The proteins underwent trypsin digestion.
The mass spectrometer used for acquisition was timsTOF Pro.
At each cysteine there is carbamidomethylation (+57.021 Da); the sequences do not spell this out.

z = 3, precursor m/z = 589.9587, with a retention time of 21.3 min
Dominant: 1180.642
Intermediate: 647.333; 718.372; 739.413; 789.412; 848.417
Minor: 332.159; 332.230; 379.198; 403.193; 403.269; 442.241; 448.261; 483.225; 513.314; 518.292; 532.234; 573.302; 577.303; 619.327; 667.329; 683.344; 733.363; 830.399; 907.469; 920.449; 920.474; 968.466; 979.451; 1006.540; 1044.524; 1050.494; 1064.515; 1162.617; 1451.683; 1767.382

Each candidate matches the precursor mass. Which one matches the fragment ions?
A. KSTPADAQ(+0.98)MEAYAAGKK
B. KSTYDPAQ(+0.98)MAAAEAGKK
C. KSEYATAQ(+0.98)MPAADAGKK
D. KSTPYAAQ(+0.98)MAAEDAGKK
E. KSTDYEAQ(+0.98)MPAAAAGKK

Select D (KSTPYAAQ(+0.98)MAAEDAGKK).

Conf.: probable
Identified fragments:
332.159,int. PYA
332.230,y3
403.269,y4
518.292,y5
577.303,b5
647.333,y6
718.372,y7
789.412,y8
830.399,b8-H2O
848.417,b8
920.449,y9
979.451,b9
1050.494,b10
1451.683,y14